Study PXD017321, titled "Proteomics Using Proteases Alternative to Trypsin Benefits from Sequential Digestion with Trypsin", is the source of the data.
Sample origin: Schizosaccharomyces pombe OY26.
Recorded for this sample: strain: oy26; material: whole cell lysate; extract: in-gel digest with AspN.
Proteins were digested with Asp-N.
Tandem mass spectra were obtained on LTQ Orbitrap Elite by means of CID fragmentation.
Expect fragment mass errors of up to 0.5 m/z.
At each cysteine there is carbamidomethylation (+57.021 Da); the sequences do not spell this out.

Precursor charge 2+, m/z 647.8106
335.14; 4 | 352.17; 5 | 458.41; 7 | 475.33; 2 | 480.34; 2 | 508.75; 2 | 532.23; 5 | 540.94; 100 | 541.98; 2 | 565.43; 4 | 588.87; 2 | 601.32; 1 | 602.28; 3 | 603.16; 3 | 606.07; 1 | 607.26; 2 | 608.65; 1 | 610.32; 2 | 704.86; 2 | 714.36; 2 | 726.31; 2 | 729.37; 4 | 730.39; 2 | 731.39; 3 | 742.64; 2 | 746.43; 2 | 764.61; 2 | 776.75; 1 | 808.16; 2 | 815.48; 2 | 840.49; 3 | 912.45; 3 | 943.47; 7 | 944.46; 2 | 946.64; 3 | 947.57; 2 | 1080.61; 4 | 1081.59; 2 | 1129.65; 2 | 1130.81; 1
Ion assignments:
* 352.17 = y2
* 480.34 = y3
* 726.31 = y5
* 912.45 = y7
* 1080.61 = y9
* 540.94 = y9++
* 815.48 = b8
* 943.47 = b9
* 565.43 = b10++
* 944.46 = b9 13C
* 1081.59 = y9 13C
Rank 1: DVPAGEM(ox)VKWF
P(correct): 99%
Modifications: oxidation on M7 | Chemical formula: C60H87N13O17S | Precursor error: +0.2 ppm | Backbone bonds with an ion: 6 of 10 | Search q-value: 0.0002 | Species: Schizosaccharomyces pombe | Observed mass: 1293.607 Da | Stretches of unproven order: D1-V2, P3-A4, G5-E6, M7-V8